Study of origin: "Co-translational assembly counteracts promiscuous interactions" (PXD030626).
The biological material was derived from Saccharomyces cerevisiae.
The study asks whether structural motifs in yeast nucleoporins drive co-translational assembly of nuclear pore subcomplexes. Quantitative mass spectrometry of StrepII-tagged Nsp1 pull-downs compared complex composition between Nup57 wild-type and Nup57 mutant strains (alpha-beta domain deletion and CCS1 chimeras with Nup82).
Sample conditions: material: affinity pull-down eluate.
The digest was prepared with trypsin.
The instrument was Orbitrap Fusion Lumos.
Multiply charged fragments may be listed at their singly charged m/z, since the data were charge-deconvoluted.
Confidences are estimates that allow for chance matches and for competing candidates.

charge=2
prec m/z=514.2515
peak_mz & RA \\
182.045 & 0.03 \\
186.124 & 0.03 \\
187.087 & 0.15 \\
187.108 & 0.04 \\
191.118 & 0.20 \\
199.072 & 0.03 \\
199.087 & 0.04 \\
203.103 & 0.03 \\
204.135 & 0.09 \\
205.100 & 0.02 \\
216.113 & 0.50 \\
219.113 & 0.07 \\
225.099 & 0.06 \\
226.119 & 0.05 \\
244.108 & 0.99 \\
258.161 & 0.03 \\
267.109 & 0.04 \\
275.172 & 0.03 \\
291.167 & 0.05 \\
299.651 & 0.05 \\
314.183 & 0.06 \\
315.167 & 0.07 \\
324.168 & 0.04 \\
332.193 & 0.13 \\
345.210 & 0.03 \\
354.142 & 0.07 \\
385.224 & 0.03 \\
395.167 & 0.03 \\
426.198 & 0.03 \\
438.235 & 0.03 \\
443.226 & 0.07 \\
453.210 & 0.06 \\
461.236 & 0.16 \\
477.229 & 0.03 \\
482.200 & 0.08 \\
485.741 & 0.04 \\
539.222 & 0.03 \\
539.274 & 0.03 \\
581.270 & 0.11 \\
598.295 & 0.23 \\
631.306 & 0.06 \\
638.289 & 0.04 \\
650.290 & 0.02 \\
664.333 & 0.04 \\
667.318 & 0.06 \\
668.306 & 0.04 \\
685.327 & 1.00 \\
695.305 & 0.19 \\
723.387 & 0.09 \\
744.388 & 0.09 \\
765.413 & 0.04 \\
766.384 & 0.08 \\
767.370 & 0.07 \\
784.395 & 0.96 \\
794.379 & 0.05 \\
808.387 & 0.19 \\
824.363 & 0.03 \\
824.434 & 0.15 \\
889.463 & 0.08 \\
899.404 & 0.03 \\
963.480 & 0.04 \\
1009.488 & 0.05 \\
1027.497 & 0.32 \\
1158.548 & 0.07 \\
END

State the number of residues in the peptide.
The peptide is 9 residues long.

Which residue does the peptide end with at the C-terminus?
Lysine [K].

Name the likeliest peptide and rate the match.
GWVSHEQGK
Chance of being right: 99%

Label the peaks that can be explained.
204.135	y2
332.193	y3
461.236	y4
598.295	y5
299.651	y5^2
685.327	y6
784.395	y7
485.741	y8^2
244.108	b2
824.363	b7
186.124	y2-H2O
187.108	y2-NH3
314.183	y3-H2O
315.167	y3-NH3
443.226	y4-H2O
581.270	y5-NH3
667.318	y6-H2O
668.306	y6-NH3
766.384	y7-H2O
767.370	y7-NH3
477.229	y8-NH3^2
216.113	a2
1027.497	precursor
225.099	internal SH
267.109	internal HE
324.168	internal VSH
354.142	internal SHE
395.167	internal HEQ
453.210	internal VSHE
482.200	internal SHEQ